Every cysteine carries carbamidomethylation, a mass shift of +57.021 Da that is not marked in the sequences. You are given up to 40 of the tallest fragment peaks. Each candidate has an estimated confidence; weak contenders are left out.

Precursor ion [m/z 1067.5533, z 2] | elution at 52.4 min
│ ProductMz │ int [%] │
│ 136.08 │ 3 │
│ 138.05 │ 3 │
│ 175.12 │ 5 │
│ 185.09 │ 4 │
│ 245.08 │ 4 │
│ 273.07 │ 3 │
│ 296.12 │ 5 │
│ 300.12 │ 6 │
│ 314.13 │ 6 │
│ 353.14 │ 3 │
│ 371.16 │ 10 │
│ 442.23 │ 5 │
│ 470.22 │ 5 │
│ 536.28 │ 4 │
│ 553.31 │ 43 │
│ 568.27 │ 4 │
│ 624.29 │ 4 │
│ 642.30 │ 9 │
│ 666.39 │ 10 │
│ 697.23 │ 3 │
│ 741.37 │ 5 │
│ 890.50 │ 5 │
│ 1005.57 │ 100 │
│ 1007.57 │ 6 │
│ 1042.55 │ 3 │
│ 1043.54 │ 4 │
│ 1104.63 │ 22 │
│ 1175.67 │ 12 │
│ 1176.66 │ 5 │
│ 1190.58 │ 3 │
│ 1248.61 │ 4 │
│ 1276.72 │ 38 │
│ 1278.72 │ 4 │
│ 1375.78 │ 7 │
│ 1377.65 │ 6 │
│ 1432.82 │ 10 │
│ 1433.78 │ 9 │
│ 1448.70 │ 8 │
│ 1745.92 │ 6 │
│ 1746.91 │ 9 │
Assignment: ETSAPSEGVTAVPLEIPPSPR
Chance of being right: 99%
Competing matches: none
Calculated mass: 2133.0954 Da | Intensity explained: 76% | Bond coverage: 10 of 20 | Protein: Nascent polypeptide-associated complex subunit alpha, muscle-specific form (Naca, P70670) | Location: 1333-1353 | Precursor neutral mass: 2133.092 Da | Order not fixed by the main ion series: E1-A4, P5-E7, P13-E15, P17-P20
Ion assignments: 175.12 = y1 +R; 553.31 = y5; 666.39 = y6 +I; 1005.57 = y9 +PLE; 1104.63 = y10 +V; 1175.67 = y11 +A; 1276.72 = y12 +T; 1375.78 = y13 +V; 1432.82 = y14 +G; 1745.92 = y17 +PSE; 536.28 = y5-NH3; 890.50 = y8-H2O; 300.12 = b3-H2O; 371.16 = b4-H2O; 185.09 = int(PS); 296.12 = int(PSE-H2O); 314.13 = int(PSE); 470.22 = int(PSEGV); 1746.91 = y17 13C

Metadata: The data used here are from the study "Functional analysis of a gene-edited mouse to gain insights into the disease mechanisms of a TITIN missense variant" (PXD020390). Material from Mus musculus was analysed. The study characterises a CRISPR-edited mouse carrying the titin A178D missense variant, which is linked to non-compaction and dilated cardiomyopathy, to find the disease mechanism. Unsupervised proteomics compared hearts from wild-type and homozygous A178D littermates, with the myofilament and cytoplasmic protein fractions analysed separately. Sample details: material: heart. Protease used: trypsin. Note that the instrument was Q Exactive.